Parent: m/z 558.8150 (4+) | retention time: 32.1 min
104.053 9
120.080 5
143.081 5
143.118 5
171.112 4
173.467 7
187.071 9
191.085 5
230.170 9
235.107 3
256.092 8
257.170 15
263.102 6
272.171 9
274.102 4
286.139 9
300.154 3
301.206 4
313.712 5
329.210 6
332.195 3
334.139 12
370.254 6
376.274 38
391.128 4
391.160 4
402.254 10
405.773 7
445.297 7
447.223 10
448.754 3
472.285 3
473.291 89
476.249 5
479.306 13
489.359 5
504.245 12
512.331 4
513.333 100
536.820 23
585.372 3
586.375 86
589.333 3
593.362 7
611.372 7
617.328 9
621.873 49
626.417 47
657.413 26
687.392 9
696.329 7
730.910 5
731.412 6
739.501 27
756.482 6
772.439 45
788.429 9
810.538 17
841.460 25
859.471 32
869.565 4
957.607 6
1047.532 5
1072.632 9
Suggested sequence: (tmt)-ATAIADSMGIDFALIHK(tmt)
How sure: high
Next best: -
Molecular formula: C95[13C]8H168N22[15N]2O28S
Backbone bonds with an ion: 16 of 16
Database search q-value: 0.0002
Precursor neutral mass: 2231.231 Da
Order not shown by the fragments: none
Peak identities:
ion	m/z
immonium M	104.053
immonium F	120.080
int GI-CO	143.118
int GI	171.112
int AD	187.071
intact tag	230.170
int DF-CO	235.107
int ADS-H2O	256.092
y2^2	257.170
int DF	263.102
int ADS	274.102
int GID	286.139
int IAD	300.154
b1	301.206
y3^2	313.712
int FAL	332.195
int DFA	334.139
y4^2	370.254
y1	376.274
int DSMG	391.128
b2	402.254
y5^2	405.773
a3	445.297
int IDFA	447.223
b3	473.291
y6^2	479.306
y2	513.333
y7^2	536.820
b4	586.375
y8^2	593.362
y9^2	621.873
y3	626.417
b5	657.413
y10^2	687.392
y11^2	730.910
y11^2 isotope	731.412
y4	739.501
b6	772.439
y12^2	788.429
y5	810.538
b7-H2O	841.460
b7	859.471
y6	957.607
b9	1047.532
y7	1072.632

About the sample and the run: Sample species: Thermochaetoides thermophila. Sample details: strain: CGMCC 3.17990; material: mycelium; medium: CCM medium; time: 3 days growth; temperature: 30, 50 and 55 °C mixed in one TMT set; fraction: 15. Digestion was done with trypsin. MS2 spectra: HCD, acquired on Q Exactive Plus.